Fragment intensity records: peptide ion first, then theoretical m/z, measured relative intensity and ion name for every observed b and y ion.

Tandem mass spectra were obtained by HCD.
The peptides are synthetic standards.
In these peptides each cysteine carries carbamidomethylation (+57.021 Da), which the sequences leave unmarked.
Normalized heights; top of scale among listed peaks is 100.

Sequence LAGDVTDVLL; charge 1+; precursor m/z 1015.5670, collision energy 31
  [672.320,100] = b7
  [357.177,67] = b4
  [771.388,48] = b8
  [456.245,42] = b5
  [557.293,23] = b6
  [185.128,14] = b2
  [884.472,12] = b9
  [245.186,6] = y2
  [242.150,5] = b3

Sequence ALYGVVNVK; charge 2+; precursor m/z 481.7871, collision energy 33
  [615.382,100] = y6
  [778.446,89] = y7
  [360.224,34] = y3
  [185.128,32] = b2
  [459.293,32] = y4
  [558.361,21] = y5
  [246.181,9] = y2
  [147.113,8] = y1
  [389.727,8] = y7^2
  [405.213,3] = b4
  [891.530,2] = y8

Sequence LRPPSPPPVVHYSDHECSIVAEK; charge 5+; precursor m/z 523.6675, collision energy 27
  [656.316,100] = y17^3
  [656.984,59] = b17^3
  [551.330,51] = b5
  [688.667,49] = y18^3
  [623.965,43] = y16^3
  [935.450,16] = y8
  [367.245,15] = b3
  [276.169,12] = b5^2
  [324.695,12] = b6^2
  [147.113,7] = y1
  [270.192,7] = b2
  [719.319,7] = y12^2
  [347.193,6] = y3
  [373.221,6] = b7^2
  [806.408,6] = y7
  [837.383,6] = y14^2
  [787.849,5] = y13^2
  [232.653,4] = b4^2
  [446.261,4] = y4
  [536.758,4] = y9^2
  [886.917,4] = y15^2
  [983.970,4] = y17^2
  [525.568,3] = y13^3
  [637.788,3] = y11^2
  [468.229,2] = y8^2
  [646.377,2] = y6
  [984.973,2] = b17^2
  [558.591,1] = y14^3

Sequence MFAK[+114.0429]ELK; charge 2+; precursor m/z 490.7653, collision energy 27
  [702.414,100] = y5
  [849.483,62] = y6
  [147.113,27] = y1
  [279.116,25] = b2
  [631.377,17] = y4
  [425.245,15] = y6^2
  [260.197,11] = y2
  [350.153,5] = b3
  [721.334,5] = b5
  [834.418,5] = b6
  [389.239,4] = y3
  [592.291,3] = b4
  [351.711,2] = y5^2

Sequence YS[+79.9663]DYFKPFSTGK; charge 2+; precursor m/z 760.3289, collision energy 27
  [636.335,100] = y6
  [764.430,35] = y7
  [911.499,31] = y8
  [537.785,29] = y9^2
  [1074.562,17] = y9
  [204.134,15] = y2
  [392.214,14] = y4
  [147.113,13] = y1
  [305.182,13] = y3
  [595.298,13] = y10^2

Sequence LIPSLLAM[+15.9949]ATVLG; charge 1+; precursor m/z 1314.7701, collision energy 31
  [411.260,100] = b4
  [524.344,65] = b5
  [708.465,52] = b7
  [926.538,48] = b9
  [637.428,43] = b6
  [855.501,43] = b8
  [1126.654,26] = b11
  [1027.586,23] = b10
  [1088.602,17] = y11
  [227.175,9] = b2
  [1239.738,7] = b12

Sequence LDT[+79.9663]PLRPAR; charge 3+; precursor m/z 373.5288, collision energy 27
  [355.227,100] = y6^2
  [503.247,46] = y8^2
  [343.209,15] = y3
  [175.119,10] = y1
  [229.118,8] = b2
  [306.701,4] = y5^2
  [250.159,3] = y4^2
  [172.108,1] = y3^2
  [410.132,1] = b3

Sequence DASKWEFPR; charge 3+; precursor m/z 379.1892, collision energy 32
  [734.362,100] = y5
  [272.172,91] = y2
  [419.240,48] = y3
  [548.283,45] = y4
  [175.119,42] = y1
  [187.071,13] = b2
  [431.732,9] = y6^2
  [475.248,7] = y7^2
  [717.320,7] = b6
  [136.589,5] = y2^2
  [210.124,3] = y3^2
  [588.278,3] = b5
  [510.767,2] = y8^2
  [862.457,2] = y6

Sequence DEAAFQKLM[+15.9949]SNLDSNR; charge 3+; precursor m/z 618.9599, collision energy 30
  [245.077,100] = b2
  [316.114,55] = b3
  [734.864,46] = y12^2
  [805.901,38] = y14^2
  [770.383,36] = y13^2
  [597.301,24] = y10^2
  [376.194,22] = y3
  [491.221,22] = y4
  [805.380,21] = y7
  [661.330,16] = y11^2
  [387.151,15] = b4
  [952.415,13] = y8
  [604.305,12] = y5
  [1065.499,12] = y9
  [718.348,8] = y6
  [1193.594,5] = y10
  [175.119,4] = y1
  [289.162,2] = y2
  [534.219,2] = b5
  [903.457,2] = b8
  [476.711,1] = y8^2

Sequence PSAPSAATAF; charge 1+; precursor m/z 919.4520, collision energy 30
  [256.129,100] = b3
  [664.330,94] = y7
  [582.288,55] = b7
  [511.251,46] = b6
  [683.336,29] = b8
  [440.214,26] = b5
  [353.182,22] = b4
  [754.373,22] = b9
  [185.092,20] = b2
  [735.367,18] = y8
  [237.123,6] = y2
  [409.208,5] = y4
  [338.171,4] = y3
  [480.245,4] = y5
  [567.277,2] = y6

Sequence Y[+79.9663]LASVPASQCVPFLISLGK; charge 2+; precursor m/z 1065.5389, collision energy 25
  [1516.819,100] = y14
  [758.913,95] = y14^2
  [874.540,28] = y8
  [428.158,21] = b3
  [404.250,16] = y4
  [357.121,15] = b2
  [614.259,12] = b5
  [808.447,10] = y15^2
  [515.190,9] = b4
  [1133.639,8] = y10
  [1348.729,6] = y12
  [517.334,5] = y5
  [1261.697,5] = y11
  [204.134,2] = y2
  [317.218,2] = y3
  [630.419,2] = y6
  [887.482,2] = y17^2
  [973.608,2] = y9

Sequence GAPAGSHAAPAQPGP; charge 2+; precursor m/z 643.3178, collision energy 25
  [270.145,100] = y3
  [1016.491,70] = b12
  [720.342,16] = b9
  [888.432,7] = b11
  [116.071,6] = y1
  [173.092,6] = y2
  [566.293,6] = y6
  [508.749,5] = b12^2
  [585.786,5] = b14^2
  [297.156,3] = b4
  [557.275,3] = b13^2
  [444.720,2] = b11^2
  [579.289,2] = y13^2
  [649.305,2] = b8
  [1170.565,2] = b14
  [398.203,1] = y4

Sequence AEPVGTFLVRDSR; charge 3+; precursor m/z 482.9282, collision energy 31
  [525.788,100] = y9^2
  [623.849,96] = y11^2
  [262.151,74] = y2
  [575.322,53] = y10^2
  [201.087,22] = b2
  [175.119,5] = y1
  [497.277,4] = y8^2
  [446.754,3] = y7^2
  [298.140,1] = b3
  [377.178,1] = y3